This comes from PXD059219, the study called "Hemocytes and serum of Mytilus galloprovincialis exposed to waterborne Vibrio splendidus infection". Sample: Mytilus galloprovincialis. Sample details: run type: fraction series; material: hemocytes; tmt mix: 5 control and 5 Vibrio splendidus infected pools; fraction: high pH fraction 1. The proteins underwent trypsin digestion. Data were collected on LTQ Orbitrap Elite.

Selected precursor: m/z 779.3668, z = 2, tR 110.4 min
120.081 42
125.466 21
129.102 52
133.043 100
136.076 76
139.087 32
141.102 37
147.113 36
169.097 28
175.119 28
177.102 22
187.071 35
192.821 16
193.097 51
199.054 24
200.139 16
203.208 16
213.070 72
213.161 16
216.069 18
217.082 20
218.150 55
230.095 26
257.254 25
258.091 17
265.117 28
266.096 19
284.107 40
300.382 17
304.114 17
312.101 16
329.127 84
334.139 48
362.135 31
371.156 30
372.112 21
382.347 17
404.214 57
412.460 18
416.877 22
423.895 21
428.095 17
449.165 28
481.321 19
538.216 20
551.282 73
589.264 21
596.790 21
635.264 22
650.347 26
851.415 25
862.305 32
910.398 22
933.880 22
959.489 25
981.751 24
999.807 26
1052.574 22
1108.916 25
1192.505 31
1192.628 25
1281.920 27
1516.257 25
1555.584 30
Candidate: C(cam)PASDTYIVFGEAK (99%)
Modified residues: carbamidomethylation on C1
Precursor mass error: +0.6 ppm
Matched intensity: 39%
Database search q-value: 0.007
Observed mass: 1556.719 Da
Fragment ions:
147.11,y1
218.15,y2
404.21,y4
551.28,y5
650.35,y6
258.09,b2
329.13,b3
129.10,y1-18
200.14,y2-18
133.04,a1
230.10,a2
304.11,int(SDT)
334.14,int(FGE)
371.16,int(PASD)
635.26,int(PASDTY)
120.08,imm(F)
136.08,imm(Y)